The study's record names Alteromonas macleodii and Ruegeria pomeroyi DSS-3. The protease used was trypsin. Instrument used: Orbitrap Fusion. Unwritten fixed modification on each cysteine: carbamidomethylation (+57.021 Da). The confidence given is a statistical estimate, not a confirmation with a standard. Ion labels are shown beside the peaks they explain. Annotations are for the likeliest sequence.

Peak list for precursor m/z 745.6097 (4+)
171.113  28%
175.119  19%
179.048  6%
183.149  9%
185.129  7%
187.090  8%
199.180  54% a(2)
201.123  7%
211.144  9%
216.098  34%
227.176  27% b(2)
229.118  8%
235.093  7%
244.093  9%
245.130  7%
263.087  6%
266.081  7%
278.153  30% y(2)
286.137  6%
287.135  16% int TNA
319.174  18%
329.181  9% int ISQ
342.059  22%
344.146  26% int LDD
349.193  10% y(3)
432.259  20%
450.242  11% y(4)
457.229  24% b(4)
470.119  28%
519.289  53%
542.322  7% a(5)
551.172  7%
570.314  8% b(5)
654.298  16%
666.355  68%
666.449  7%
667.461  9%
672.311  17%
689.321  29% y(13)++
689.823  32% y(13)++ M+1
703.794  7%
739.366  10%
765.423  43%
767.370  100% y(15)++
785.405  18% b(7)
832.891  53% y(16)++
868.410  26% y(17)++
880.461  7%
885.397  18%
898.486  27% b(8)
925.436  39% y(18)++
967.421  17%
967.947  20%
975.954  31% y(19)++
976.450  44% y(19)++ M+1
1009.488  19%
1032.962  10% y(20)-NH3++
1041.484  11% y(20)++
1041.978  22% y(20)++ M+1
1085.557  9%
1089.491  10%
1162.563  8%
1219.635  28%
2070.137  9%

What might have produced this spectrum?
ILDDISQLMTNAMGVAQGARDEAETAMK (very high, 99%)

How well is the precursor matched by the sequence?
Taking 745.6110 as the calculated m/z, the error equals -1.7 ppm.

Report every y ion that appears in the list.
y2, y3, y4, y13, y15, y16, y17, y18, y19 and y20.